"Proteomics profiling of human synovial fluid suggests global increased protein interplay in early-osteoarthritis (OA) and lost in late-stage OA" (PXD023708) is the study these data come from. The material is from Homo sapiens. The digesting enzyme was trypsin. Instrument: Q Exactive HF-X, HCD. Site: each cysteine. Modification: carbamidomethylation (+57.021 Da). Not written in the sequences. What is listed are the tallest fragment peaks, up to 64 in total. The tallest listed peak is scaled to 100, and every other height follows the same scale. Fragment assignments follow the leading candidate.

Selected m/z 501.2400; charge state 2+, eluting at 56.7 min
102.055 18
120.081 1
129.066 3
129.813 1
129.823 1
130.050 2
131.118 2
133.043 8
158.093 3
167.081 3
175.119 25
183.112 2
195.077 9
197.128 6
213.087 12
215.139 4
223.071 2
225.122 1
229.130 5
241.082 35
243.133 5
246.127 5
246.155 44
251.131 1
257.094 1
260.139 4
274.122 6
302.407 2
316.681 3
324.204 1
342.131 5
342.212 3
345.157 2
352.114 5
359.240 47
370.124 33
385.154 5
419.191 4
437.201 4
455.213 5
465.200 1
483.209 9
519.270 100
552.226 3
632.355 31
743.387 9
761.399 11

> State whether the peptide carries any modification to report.
Yes. To be listed: cyclisation to pyroglutamate on the N-terminus.

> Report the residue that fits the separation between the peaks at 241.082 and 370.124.
That is a gap of 129.042, so it matches glutamate (E) (residue mass 129.043).

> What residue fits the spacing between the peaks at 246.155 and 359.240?
gap=113.085; residue=leucine or isoleucine (L/I); residue mass=113.084

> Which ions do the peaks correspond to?
175.119: y1 +R, 246.155: y2 +A, 359.240: y3 +L, 519.270: y4 +C, 260.139: y4²⁺, 632.355: y5 +L, 316.681: y5²⁺, 761.399: y6 +E, 241.082: b2 +[Gln->pyro-Glu]-QE, 370.124: b3 +E, 483.209: b4 +L, 158.093: y1-NH3, 229.130: y2-NH3, 342.212: y3-NH3, 743.387: y6-H2O, 223.071: b2-H2O, 352.114: b3-H2O, 465.200: b4-H2O, 213.087: a2, 342.131: a3, 455.213: a4, 215.139: internal EL-CO, 225.122: internal EL-H2O, 243.133: internal EL, 246.127: internal LC-CO, 274.122: internal LC, 345.157: internal CLA, 102.055: imm(E), 133.043: imm(C(cam))

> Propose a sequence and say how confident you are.
[Gln->pyro-Glu]-QEELCLAR (0.99)

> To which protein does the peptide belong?
Retinol-binding protein 4 (RBP4, P02753), residues 174 to 181.

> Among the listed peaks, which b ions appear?
b2, b3 and b4.

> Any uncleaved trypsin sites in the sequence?
There are none.